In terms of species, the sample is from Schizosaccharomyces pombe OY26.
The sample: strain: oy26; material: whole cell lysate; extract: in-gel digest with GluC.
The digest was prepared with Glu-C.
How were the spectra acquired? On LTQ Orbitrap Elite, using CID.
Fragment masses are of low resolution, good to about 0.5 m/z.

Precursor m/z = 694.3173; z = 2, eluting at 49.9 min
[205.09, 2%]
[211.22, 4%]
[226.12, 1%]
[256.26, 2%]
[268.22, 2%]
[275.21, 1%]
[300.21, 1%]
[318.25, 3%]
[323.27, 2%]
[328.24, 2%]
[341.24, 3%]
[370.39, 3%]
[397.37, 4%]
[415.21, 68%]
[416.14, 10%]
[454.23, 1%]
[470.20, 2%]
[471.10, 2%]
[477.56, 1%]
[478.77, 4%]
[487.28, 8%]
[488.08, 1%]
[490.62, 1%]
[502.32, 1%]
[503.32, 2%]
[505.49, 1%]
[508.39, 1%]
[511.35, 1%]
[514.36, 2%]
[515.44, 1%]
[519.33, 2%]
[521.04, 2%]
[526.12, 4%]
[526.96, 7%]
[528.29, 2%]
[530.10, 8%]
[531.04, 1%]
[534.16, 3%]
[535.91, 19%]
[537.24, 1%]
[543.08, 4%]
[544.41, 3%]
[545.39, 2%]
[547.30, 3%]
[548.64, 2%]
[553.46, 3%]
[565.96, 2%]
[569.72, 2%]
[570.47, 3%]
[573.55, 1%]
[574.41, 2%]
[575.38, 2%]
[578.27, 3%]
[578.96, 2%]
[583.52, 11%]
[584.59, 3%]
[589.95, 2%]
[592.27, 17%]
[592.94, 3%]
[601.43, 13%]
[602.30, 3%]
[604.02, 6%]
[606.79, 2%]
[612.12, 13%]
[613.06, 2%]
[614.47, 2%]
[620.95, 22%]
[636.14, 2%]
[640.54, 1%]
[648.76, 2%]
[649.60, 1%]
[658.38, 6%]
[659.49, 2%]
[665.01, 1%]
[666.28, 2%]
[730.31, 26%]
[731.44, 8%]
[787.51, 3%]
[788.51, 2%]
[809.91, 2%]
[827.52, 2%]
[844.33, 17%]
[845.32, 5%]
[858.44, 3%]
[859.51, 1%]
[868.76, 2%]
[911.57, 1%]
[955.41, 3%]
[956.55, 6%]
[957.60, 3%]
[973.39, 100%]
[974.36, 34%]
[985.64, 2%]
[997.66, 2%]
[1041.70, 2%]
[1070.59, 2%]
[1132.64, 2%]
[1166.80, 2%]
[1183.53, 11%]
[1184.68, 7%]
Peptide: RVNC(cam)AENEPLGE (confidence 0.99)
Calculated monoisotopic mass: 1386.6198 Da; Precursor error: +0.2 ppm; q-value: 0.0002; Protein match: Ribosome-associated molecular chaperone sks2 (sks2, Q10284); Location: 450-461; Species: Schizosaccharomyces pombe; Residues the ladder does not order: R1-C4
Annotated peaks: {"b8": 973.39, "y4": 415.21, "b8 isotope": 974.36, "b6": 730.31, "b11^2+": 620.95, "b9^2+": 535.91, "b10^2+": 592.27, "b7": 844.33, "b5": 601.43, "b10": 1183.53, "y4 isotope": 416.14, "b8^2+": 487.28, "b6 isotope": 731.44, "b4": 530.10, "b10 isotope": 1184.68, "y6": 658.38, "b7 isotope": 845.32, "y8": 858.44, "b8-H2O": 955.41, "y3": 318.25, "b5 isotope": 602.30, "b9": 1070.59, "y2": 205.09, "y6 isotope": 659.49, "b4 isotope": 531.04, "y8 isotope": 859.51}